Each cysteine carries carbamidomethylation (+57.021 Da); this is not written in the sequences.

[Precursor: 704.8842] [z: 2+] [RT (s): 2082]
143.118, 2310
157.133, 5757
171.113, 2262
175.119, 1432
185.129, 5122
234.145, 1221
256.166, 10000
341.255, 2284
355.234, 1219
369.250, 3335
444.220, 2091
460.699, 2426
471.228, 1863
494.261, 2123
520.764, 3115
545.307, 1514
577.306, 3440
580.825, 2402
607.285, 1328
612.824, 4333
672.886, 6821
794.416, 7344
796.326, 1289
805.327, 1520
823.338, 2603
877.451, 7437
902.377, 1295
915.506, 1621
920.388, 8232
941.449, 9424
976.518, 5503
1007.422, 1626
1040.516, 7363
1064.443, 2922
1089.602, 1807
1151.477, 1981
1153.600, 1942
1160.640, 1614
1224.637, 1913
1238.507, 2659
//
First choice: ALALVM(ox)GSRPYSK, probability 0.99
Modified residues: oxidation on M6
Monoisotopic mass: 1407.7544 Da
Organism: Pisum sativum
Order not fixed by the main ion series: A1-L2, G7-R9, P10-Y11, S12-K13
Interpreted peaks:
157.13,a2
185.13,b2
234.15,y2
256.17,b3
341.26,a4
369.25,b4
471.23,y8 2+
494.26,y4
520.76,y9 2+
545.31,y10-CH4SO 2+
577.31,y10 2+
580.83,y11-CH4SO 2+
612.82,y11 2+
672.89,prec-CH4SO 2+
794.42,y7
877.45,y8-CH4SO
915.51,b9
941.45,y8
976.52,y9-CH4SO
1040.52,y9
1089.60,y10-CH4SO
1153.60,y10
1160.64,y11-CH4SO
1224.64,y11

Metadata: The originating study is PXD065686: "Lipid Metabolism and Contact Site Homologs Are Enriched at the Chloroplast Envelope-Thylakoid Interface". Species sampled: Lathyrus oleraceus. Recorded for this sample: material: chloroplast membrane fraction; extract: sucrose gradient membrane fraction, in-gel tryptic digest. Cleavage enzyme: trypsin. Run on Orbitrap Eclipse.